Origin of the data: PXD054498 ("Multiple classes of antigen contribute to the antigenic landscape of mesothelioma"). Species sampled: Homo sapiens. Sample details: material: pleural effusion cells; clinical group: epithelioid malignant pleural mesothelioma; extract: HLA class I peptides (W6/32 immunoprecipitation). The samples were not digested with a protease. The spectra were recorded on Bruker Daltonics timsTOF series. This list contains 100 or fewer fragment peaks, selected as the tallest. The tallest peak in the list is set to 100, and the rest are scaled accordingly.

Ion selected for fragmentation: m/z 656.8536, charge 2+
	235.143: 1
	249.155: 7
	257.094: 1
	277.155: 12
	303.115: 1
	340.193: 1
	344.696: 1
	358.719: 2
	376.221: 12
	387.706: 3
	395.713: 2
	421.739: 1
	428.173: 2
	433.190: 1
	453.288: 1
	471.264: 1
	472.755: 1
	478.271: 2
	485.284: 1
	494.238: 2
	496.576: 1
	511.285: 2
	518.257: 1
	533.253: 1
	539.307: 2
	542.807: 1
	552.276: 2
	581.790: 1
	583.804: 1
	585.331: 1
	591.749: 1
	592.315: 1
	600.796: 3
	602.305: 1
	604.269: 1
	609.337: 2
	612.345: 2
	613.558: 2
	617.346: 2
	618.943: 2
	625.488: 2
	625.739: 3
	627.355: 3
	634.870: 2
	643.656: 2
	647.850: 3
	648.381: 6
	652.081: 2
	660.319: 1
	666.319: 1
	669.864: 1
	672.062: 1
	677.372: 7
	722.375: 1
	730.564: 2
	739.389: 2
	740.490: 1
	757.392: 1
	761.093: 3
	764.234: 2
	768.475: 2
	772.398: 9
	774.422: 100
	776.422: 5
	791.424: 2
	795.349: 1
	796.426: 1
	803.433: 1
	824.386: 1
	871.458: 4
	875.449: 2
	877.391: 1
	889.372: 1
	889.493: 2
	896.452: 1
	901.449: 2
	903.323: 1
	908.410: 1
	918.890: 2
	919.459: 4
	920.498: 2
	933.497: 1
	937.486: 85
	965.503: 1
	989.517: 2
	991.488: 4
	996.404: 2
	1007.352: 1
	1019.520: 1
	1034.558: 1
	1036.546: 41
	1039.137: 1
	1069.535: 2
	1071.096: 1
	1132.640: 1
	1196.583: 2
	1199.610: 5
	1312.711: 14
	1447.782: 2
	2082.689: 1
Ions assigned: 774.422 -> y6 | 937.486 -> y7 | 1036.546 -> y8 | 1312.711 -> prec | 277.155 -> b2 | 376.221 -> b3 | 249.155 -> a2 | 677.372 -> y5 | 1199.610 -> y9 | 647.850 -> prec-H2O²⁺ | 387.706 -> y6²⁺ | 920.498 -> b7 | 609.337 -> int. PQRLN | 757.392 -> y6-NH3 | 1019.520 -> y8-NH3
First choice: LYVYPQRLNF (prob. 99%)
Modifications: none
Monoisotopic mass: 1311.6976 Da
Matched intensity: 65%
Backbone bonds with an ion: 6 of 9
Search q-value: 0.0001
Taxon: Homo sapiens
Neutral mass: 1311.693 Da